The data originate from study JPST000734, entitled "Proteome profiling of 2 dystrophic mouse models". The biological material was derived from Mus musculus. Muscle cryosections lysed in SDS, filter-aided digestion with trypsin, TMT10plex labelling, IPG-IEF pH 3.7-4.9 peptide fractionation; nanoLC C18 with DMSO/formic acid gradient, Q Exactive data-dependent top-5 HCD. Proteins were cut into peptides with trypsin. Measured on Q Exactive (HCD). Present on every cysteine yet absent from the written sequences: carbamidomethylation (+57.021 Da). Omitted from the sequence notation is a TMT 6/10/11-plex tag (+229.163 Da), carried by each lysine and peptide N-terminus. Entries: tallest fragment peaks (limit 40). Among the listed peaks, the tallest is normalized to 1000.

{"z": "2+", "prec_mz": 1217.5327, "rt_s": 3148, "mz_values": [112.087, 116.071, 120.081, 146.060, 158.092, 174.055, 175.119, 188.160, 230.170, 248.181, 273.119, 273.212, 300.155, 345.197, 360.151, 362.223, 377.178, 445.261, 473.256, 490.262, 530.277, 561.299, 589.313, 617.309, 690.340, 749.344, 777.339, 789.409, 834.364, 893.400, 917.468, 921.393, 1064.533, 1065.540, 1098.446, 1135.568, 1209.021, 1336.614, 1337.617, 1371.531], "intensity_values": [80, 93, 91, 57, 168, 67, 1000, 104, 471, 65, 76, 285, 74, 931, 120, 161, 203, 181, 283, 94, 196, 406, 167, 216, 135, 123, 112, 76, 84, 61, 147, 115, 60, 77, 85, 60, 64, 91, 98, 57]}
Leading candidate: DQGSCGSCW(diox)AFGAVEAISDR (prob. 0.90)
PTMs: dioxidation on W9; Calculated mass: 2433.0528 Da; Error: -0.8 ppm; Explained intensity: 86%; Protein match: Cathepsin B (Ctsb, P10605); Position in protein: 101-120; Organism: Mus musculus; Measured neutral mass: 2433.051 Da; Residues whose order the peaks leave open: C8-W9, G12-A13, S18-D19
Annotation: y1 175.119, y3 377.178, y4 490.262, y5 561.299, y6 690.340, y7 789.409, y9 917.468, y10 1064.533, y11 1135.568, b1 345.197, b2 473.256, b3 530.277, b4 617.309, b5 777.339, b6 834.364, b7 921.393, y1-NH3 158.092, y2-NH3 273.119, y3-NH3 360.151, y12-NH3 1336.614, a2 445.261, a4 589.313, a5 749.344, a7 893.400, parent-NH3++ 1209.021, int AVE 300.155, R-NH3 immonium 112.087, F immonium 120.081, intact tag 230.170, y10 iso1 1065.540, y12-NH3 iso1 1337.617